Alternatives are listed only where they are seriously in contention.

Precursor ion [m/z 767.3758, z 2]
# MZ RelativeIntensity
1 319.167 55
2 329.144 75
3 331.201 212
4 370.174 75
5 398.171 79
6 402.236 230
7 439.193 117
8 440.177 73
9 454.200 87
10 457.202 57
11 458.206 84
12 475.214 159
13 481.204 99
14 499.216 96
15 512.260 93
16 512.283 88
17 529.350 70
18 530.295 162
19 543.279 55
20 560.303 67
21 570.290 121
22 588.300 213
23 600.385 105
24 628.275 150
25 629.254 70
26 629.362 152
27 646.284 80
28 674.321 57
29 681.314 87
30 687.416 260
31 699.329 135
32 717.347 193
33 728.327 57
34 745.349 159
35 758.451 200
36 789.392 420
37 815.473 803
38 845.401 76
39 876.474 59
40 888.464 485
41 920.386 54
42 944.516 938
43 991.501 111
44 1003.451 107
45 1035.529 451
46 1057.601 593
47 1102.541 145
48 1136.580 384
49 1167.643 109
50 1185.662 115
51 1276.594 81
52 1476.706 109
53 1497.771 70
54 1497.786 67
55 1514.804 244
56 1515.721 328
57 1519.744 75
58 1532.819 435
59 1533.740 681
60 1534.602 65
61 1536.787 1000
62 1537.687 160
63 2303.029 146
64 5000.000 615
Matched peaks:
331.201  y3
402.236  y4
530.295  y5
629.362  y6
789.392  y7
888.464  y8
1035.529  y9
1136.580  y10
1476.706  y13
398.171  b4
499.216  b5
646.284  b6
745.349  b7
512.283  y5-H2O
481.204  b5-H2O
628.275  b6-H2O
629.254  b6-NH3
728.327  b7-NH3
370.174  a4
1533.740  precursor
Sequence: GPNETFVC[+57.0215]VQAPSK
Assignment confidence: very high, 99%
Modified residues: carbamidomethylation on C8
Formula: C66H104N18O22S
Monoisotopic mass: 1532.7293 Da
Precursor mass error: +5.0 ppm
Bonds covered: 9 of 13
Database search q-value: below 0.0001
Residues the ladder does not order: P2-E4, P12-K14

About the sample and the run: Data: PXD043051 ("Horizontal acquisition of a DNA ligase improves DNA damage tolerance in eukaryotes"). The specimen is from Adineta vaga. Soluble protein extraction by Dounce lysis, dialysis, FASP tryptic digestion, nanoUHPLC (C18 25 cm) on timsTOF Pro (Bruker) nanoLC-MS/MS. Experimental condition: material: whole animal soluble protein extract. The digesting enzyme was trypsin. Recorded on timsTOF Pro.